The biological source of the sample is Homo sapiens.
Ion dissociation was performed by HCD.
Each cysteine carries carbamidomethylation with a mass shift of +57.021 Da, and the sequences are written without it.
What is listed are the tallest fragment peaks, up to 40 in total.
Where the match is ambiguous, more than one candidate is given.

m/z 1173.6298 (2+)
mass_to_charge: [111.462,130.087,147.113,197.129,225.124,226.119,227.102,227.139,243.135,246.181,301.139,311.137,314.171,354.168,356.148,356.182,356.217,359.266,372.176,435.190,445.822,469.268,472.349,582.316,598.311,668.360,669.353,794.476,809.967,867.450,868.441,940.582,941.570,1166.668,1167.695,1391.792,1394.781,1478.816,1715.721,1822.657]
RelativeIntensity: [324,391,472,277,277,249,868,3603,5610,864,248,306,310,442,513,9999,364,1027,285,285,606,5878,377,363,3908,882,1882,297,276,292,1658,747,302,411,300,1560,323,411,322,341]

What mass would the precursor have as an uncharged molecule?
By the relation M = (m/z − 1.00728) × 2, M is 2345.245 Da.

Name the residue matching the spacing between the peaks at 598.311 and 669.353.
Subtraction gives 71.042, which matches the residue mass of alanine (A) (71.037).

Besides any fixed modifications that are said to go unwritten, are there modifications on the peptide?
Yes. Reportable: carbamylation on the N-terminus.

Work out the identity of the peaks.
* 147.113 = y1 +K
* 246.181 = y2 +V
* 359.266 = y3 +I
* 472.349 = y4 +L
* 940.582 = y8
* 1166.668 = y10 +PE
* 1391.792 = y12 +PQ
* 1478.816 = y13 +S
* 598.311 = b5
* 669.353 = b6 +A
* 868.441 = b8 +QA
* 130.087 = y1-17
* 354.168 = int(EEL-18)
* 356.148 = int(EPE)
* 356.217 = int(LEL)
* 372.176 = int(EEL)
* 582.316 = int(PEELL)

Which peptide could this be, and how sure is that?
#1 (carb)-ALELQAQASPQPEPEELLIVK (99%)

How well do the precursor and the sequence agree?
Calculated m/z: 1173.6312; error: -1.2 ppm.